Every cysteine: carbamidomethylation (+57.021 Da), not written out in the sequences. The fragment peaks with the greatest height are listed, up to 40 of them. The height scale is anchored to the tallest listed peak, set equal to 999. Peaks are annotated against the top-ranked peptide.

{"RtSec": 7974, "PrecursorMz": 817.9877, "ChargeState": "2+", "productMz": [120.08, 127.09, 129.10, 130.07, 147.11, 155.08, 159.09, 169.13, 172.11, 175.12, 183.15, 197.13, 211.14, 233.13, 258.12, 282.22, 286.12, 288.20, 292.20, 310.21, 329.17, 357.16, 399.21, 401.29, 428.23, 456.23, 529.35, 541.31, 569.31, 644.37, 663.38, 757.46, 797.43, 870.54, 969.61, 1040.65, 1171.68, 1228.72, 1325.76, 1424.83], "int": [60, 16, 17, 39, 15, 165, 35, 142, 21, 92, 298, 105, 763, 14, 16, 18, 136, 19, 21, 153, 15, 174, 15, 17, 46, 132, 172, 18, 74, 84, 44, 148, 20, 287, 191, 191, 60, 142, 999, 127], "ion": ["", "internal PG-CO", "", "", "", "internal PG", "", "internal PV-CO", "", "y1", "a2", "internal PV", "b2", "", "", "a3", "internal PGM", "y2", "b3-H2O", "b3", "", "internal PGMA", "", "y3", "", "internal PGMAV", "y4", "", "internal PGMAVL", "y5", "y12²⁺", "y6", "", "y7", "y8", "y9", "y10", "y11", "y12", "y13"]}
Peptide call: LPVPGMAVLLDQLLR, medium, 80%; else IPVPGMAVLLDQLLR, very low, 15%
I/L variants: identical fragment masses.
Precursor neutral mass: 1633.961 Da

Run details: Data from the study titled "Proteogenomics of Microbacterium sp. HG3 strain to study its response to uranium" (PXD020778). Organism: Microbacterium sp. Sample conditions: strain: HG3. The peptides come from proteins digested with trypsin. What were the spectra measured on? Q Exactive HF.